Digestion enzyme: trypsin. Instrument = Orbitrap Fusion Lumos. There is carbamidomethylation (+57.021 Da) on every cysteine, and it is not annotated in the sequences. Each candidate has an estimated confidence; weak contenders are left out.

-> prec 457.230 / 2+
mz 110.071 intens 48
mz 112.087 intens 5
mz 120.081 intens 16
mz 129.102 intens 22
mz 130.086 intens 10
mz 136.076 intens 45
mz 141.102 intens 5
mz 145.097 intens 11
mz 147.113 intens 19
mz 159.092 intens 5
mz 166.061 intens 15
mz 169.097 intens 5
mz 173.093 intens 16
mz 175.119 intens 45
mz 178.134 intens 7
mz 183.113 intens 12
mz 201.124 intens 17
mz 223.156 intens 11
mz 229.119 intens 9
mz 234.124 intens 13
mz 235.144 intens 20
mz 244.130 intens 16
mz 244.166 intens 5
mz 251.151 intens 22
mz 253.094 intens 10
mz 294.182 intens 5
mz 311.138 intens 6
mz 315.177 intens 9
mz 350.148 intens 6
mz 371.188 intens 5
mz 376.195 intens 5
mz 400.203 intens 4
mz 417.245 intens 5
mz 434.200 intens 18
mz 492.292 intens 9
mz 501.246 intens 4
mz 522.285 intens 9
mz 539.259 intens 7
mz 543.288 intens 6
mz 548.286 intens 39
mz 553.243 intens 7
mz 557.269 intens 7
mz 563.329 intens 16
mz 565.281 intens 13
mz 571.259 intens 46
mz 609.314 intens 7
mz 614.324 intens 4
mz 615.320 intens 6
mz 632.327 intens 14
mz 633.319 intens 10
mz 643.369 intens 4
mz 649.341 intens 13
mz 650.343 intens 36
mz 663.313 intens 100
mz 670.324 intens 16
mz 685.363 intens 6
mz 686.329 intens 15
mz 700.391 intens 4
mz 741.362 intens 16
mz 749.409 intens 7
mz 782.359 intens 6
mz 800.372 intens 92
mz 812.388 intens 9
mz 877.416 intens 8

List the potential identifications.
1) TAAVHSGDR (prob. 0.99)

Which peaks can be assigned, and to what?
110.071 imm H, 571.259 y_5, 175.119 y_1, 434.200 y_4, 173.093 b_2, 741.362 y_7, 244.130 b_3, 670.324 y_6, 145.097 a_2, 553.243 y_5-H2O, 112.087 imm R-NH3, 371.188 y_7++

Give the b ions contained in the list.
b2 and b3.

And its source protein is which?
Cytosol aminopeptidase (g.25466, A0A1B6F785, Cuerna arida), residues 444 to 452 (shared; other genes: 1).

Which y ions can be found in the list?
y1, y4, y5, y6 and y7.

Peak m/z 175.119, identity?
m/z 175.119: y_1, the last residue (R), charge 1+.